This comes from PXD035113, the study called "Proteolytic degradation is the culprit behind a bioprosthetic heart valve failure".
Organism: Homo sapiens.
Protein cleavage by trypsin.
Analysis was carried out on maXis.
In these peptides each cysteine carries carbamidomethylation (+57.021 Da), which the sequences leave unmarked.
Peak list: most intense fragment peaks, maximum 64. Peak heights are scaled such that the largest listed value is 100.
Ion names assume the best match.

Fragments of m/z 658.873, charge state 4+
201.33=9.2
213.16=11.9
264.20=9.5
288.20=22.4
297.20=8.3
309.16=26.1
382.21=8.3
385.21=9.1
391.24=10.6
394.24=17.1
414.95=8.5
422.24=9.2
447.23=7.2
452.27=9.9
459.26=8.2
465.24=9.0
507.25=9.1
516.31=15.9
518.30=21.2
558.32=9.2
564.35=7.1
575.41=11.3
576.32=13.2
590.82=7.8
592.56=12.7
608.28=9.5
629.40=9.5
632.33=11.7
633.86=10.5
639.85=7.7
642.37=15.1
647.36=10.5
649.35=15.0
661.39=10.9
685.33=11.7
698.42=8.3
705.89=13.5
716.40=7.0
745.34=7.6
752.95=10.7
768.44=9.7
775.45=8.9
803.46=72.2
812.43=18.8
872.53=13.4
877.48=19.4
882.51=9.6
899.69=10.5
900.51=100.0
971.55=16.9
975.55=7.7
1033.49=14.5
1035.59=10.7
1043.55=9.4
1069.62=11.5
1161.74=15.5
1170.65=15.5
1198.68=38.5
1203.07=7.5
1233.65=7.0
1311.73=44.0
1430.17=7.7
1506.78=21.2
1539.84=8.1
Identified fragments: {"y2": 288.20, "int(PPN)": 309.16, "int(LPSS)": 385.21, "int(IPPN)": 422.24, "b4-18": 459.26, "y4": 516.31, "b10-18^2": 590.82, "y5": 629.40, "b11-18^2": 647.36, "y12^2": 661.39, "y6-18": 698.42, "y7": 803.46, "y8-18": 882.51, "y8": 900.51, "b9": 1069.62, "b11": 1311.73}
Putative peptide: LYISKN[Deamidated]HLVEIPPNLPSSLVELR - likely